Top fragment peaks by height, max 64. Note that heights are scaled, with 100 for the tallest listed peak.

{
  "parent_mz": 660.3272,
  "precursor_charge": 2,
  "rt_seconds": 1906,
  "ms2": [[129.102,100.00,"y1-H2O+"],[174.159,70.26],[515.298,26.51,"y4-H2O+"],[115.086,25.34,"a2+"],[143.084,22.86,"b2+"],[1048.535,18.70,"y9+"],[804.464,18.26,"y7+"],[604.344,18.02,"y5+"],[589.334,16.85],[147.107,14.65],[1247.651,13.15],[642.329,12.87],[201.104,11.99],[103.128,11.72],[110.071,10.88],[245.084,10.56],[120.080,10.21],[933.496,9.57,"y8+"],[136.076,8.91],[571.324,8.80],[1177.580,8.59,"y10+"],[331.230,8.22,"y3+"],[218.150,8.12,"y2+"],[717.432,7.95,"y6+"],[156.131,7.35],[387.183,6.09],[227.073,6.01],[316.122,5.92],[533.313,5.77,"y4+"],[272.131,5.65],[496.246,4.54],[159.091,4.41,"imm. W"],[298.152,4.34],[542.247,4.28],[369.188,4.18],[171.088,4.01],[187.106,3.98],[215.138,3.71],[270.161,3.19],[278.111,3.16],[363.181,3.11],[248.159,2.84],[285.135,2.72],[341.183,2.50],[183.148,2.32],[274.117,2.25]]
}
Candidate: AAEDESLAW(ox)LAK (prob. 90%)
Elemental formula: C58H90N14O21
Theoretical neutral mass: 1318.6405 Da
Precursor mass error: -0.5 ppm
Explained intensity: 50%
Cleavages seen: 9 of 11
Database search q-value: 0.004
Neutral mass: 1318.640 Da
Order not shown by the fragments: A11-K12

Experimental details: The protease used was trypsin.